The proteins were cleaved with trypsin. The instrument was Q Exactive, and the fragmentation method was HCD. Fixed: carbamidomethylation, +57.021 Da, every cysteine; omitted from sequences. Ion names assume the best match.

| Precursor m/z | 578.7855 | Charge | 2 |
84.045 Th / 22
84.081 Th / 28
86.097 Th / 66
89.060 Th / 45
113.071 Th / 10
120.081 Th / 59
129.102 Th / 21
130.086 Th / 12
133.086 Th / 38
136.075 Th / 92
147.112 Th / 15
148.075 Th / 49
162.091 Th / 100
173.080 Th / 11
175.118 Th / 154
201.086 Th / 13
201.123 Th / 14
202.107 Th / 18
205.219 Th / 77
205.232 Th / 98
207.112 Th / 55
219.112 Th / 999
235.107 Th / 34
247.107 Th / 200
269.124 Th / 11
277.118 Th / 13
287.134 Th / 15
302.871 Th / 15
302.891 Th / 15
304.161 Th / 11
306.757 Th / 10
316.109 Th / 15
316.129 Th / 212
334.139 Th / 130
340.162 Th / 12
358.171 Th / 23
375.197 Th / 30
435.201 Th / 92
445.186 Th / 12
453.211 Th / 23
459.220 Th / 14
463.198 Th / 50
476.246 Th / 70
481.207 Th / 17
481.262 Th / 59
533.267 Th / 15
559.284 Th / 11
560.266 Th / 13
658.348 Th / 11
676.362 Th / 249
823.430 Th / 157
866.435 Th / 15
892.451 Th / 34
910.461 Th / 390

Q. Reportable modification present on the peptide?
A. Yes, it is modified: an acetaldehyde adduct on the N-terminus.

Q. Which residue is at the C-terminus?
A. Arginine, i.e. R.

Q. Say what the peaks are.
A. 84.045 -> b1, 120.081 -> imm F, 136.075 -> imm Y, 175.118 -> y1, 201.086 -> int(AE), 201.123 -> int(VT), 207.112 -> int(SF-28), 219.112 -> a2, 235.107 -> int(SF), 247.107 -> b2, 287.134 -> y2-17, 304.161 -> y2, 316.129 -> b3-18, 334.139 -> b3, 358.171 -> y3-17, 375.197 -> y3, 453.211 -> a4, 459.220 -> y4-17, 463.198 -> b4-18, 476.246 -> y4, 481.207 -> b4, 559.284 -> y5-18, 560.266 -> y5-17, 658.348 -> y6-18, 676.362 -> y6, 823.430 -> y7, 892.451 -> y8-18, 910.461 -> y8

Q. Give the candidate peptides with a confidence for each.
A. [+26.0157]-GYSFVTTAER [fairly high, 85%]

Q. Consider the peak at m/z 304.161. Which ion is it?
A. Identity of m/z 304.161: y2 - the last 2 residues (ER), charge 1+.